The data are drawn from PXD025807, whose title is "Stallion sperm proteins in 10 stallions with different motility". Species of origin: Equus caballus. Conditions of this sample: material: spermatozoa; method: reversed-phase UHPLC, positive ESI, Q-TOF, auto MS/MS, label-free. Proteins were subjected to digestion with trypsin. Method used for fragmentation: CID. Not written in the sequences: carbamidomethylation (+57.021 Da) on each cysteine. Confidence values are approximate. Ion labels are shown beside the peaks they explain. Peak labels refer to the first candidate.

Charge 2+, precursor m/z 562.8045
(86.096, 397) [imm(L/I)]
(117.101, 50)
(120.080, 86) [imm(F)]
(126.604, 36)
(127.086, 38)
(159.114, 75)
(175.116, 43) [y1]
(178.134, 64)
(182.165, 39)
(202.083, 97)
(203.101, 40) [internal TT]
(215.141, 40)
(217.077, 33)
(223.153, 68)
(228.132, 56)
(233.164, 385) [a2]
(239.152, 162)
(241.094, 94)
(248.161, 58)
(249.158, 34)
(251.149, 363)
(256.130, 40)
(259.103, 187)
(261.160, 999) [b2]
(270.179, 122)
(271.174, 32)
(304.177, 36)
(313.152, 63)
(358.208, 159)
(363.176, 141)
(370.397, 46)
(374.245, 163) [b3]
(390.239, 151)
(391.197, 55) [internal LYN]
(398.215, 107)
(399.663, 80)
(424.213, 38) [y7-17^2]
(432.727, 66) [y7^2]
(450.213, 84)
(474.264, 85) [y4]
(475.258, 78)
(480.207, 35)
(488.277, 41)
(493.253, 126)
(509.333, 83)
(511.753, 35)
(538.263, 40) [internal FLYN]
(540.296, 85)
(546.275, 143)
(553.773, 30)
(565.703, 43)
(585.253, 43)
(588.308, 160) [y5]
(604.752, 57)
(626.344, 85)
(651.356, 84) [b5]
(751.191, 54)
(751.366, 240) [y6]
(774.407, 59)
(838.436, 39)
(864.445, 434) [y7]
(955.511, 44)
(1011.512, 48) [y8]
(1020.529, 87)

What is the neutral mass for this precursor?
Multiplying (m/z − 1.00728) by 2 gives a neutral mass of 1123.594 Da.

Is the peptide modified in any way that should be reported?
No reportable modification.

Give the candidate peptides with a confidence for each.
LFLYNPTTR
Est. probability: 0.99

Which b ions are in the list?
b2, b3 and b5.